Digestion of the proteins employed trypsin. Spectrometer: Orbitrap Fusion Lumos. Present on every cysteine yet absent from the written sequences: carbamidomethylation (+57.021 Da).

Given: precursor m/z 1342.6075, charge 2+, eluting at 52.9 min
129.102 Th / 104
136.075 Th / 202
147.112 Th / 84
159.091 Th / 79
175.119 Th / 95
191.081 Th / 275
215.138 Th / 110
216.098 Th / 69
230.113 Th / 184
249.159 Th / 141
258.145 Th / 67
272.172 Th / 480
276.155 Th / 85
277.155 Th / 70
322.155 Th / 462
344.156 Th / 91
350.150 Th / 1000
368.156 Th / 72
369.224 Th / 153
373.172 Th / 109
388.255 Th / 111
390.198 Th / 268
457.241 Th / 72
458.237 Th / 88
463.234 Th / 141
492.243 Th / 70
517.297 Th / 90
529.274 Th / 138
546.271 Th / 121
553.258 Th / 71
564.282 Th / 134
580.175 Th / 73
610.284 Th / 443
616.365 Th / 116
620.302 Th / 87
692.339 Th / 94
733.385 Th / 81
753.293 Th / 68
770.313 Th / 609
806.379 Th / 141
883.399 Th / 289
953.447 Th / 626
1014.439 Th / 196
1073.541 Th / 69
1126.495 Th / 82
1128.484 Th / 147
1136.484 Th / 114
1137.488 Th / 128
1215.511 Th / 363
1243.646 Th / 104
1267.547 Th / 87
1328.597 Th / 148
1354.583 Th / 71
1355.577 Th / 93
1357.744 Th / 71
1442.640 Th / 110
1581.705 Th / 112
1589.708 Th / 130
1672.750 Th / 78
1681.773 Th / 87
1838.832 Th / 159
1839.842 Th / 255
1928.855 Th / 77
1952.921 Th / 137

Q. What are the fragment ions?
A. y1 at 147.11; y2 at 276.16; y3 at 390.20; y4 at 553.26; y5 at 610.28; y6 at 770.31; y7 at 883.40; y8 at 1014.44; y9 at 1128.48; y10 at 1215.51; y11 at 1328.60; y12 at 1442.64; y13 at 1589.71; b2 at 350.15; b3 at 463.23; b4 at 564.28; b5 at 692.34; y1-H2O at 129.10; y2-H2O at 258.15; y3-NH3 at 373.17; y6-NH3 at 753.29; y14-CH4SO at 1672.75; y17-CH4SO at 1928.86; b4-H2O at 546.27; a2 at 322.16; int. IT at 215.14; int. TQ at 230.11; int. WITQ at 529.27; imm. Y at 136.08; imm. W at 159.09

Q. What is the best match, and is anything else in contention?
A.
1. YWITQGQAM[Oxidation]FNLSNMLCGYNEK [90%]

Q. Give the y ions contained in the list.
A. y1, y2, y3, y4, y5, y6, y7, y8, y9, y10, y11, y12 and y13.

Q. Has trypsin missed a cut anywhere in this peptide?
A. There are none.

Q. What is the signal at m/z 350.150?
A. m/z: 350.150 | Ion: b2 | Description: the first 2 residues (YW), charge 1+